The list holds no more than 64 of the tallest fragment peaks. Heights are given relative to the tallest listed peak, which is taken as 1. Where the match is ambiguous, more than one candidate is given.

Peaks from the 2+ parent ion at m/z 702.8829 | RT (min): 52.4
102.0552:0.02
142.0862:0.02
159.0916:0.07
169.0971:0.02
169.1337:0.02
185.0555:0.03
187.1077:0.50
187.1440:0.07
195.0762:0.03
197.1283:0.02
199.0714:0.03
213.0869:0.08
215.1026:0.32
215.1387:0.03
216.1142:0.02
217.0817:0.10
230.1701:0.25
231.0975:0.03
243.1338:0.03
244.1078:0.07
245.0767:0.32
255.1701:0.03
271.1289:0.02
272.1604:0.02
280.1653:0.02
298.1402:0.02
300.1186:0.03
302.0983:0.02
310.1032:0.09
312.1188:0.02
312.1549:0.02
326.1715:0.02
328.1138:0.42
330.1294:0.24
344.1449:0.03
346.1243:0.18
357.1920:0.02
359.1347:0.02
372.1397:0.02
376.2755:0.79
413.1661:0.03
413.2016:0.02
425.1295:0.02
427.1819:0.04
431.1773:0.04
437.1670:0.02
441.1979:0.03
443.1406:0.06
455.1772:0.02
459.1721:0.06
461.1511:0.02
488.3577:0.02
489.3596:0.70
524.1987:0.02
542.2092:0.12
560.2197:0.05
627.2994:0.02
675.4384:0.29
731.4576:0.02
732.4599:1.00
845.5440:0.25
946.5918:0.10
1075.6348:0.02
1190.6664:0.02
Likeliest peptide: DVDETIGWIK[TMT6plex]
Assignment confidence: secure
Chemical formula: C61[13C]4H102N13[15N]O20; Error: +0.9 ppm; Intensity explained: 88%; Precursor neutral mass: 1403.751 Da
Explained peaks: 732.4599 = y4, 376.2755 = y1, 489.3596 = y2, 187.1077 = a2, 328.1138 = internal DET-H2O, 245.0767 = internal DE, 215.1026 = b2, 675.4384 = y3, 230.1701 = whole tag, 845.5440 = y5, 330.1294 = b3, 346.1243 = internal DET, 542.2092 = b5-H2O, 946.5918 = y6, 217.0817 = internal DE-CO, 213.0869 = internal ET-H2O, 244.1078 = internal GW, 159.0916 = immonium W, 187.1440 = internal TI-CO, 459.1721 = b4, 560.2197 = b5, 431.1773 = a4, 344.1449 = internal VDE, 215.1387 = internal TI, 231.0975 = internal ET, 357.1920 = internal IGW, 312.1188 = b3-H2O, 197.1283 = internal TI-H2O, 1190.6664 = y8, 102.0552 = immonium E, 216.1142 = internal GW-CO, 272.1604 = internal TIG, 1075.6348 = y7

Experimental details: The sample material stems from Rattus norvegicus. Enzyme: trypsin. Which instrument and fragmentation? Q Exactive and HCD.